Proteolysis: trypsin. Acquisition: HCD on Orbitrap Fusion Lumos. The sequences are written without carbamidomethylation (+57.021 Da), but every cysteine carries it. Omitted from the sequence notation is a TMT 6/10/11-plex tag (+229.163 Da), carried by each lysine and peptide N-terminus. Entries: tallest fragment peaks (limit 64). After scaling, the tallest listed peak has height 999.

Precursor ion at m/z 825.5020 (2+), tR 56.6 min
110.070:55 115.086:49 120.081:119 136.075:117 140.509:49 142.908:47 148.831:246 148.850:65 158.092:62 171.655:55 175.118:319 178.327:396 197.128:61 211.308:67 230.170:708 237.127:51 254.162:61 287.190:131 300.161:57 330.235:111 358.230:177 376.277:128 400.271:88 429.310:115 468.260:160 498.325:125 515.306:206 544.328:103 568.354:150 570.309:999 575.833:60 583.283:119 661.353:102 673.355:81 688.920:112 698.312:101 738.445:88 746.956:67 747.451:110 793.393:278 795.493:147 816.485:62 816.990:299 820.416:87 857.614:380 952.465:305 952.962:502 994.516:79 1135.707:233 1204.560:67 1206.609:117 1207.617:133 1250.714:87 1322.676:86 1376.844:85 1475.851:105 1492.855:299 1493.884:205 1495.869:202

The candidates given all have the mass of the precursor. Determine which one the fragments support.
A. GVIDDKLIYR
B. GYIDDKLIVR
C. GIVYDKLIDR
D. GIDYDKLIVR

Candidate D: GIDYDKLIVR. Matched b and y ions stand at 3 for A, 10 for B, 5 for C and 14 for D.

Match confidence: 99%
Peak assignments: imm. Y 136.075, y1-NH3 158.092, y1 175.118, whole tag 230.170, b1 287.190, b2 400.271, y5^2 429.310, b3 515.306, y7^2 568.354, b6^2 575.833, b8^2 688.920, b9^2 738.445, b5 793.393, precursor-H2O^2 816.485, precursor-NH3^2 816.990, y5 857.614, y7 1135.707, y8 1250.714, b8 1376.844